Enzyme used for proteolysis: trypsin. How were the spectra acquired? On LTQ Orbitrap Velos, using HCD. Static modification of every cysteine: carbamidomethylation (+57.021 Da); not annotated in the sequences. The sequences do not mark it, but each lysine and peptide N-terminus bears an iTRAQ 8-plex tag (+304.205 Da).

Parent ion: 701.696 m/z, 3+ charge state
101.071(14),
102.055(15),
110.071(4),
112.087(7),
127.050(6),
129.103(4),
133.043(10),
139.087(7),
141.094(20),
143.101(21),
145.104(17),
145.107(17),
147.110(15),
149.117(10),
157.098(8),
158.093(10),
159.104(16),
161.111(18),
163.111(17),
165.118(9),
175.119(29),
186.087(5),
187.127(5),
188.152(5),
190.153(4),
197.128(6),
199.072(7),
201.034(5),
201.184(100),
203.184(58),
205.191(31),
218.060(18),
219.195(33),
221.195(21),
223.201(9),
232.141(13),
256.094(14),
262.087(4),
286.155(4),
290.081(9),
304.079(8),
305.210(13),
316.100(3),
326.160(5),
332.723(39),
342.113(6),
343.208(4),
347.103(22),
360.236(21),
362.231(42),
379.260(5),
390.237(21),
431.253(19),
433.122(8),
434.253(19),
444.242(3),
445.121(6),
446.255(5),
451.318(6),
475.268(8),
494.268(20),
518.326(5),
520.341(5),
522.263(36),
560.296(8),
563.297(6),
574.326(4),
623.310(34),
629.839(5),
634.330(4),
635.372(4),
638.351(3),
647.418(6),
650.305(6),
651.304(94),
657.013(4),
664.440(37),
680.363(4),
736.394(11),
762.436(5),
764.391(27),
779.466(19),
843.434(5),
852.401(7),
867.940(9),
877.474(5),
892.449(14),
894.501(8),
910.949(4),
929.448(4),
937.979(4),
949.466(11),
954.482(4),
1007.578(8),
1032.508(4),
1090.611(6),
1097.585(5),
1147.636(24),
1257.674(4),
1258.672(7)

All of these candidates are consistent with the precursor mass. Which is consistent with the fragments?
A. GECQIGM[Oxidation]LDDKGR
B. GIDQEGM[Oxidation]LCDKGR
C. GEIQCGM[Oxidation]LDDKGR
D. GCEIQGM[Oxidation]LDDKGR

D
b and y ions with a match: 12 for A, 7 for B, 11 for C and 14 for D.

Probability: 99%
Peak annotations: Q immonium 101.071, E immonium 102.055, R-NH3 immonium 112.087, C(cam) immonium 133.043, y1-NH3 158.093, y1 175.119, y2 232.141, whole tag 305.210, y3++ 332.723, b1 362.231, y4++ 390.237, a2 494.268, b2 522.263, a3 623.310, y3-NH3 647.418, b3 651.304, y3 664.440, precursor-CH4SO+++ 680.363, a4 736.394, y4-NH3 762.436, b4 764.391, y4 779.466, y5-NH3 877.474, b5 892.449, y5 894.501, b6 949.466, y6 1007.578, b7-CH4SO 1032.508, y7-CH4SO 1090.611, y8-CH4SO 1147.636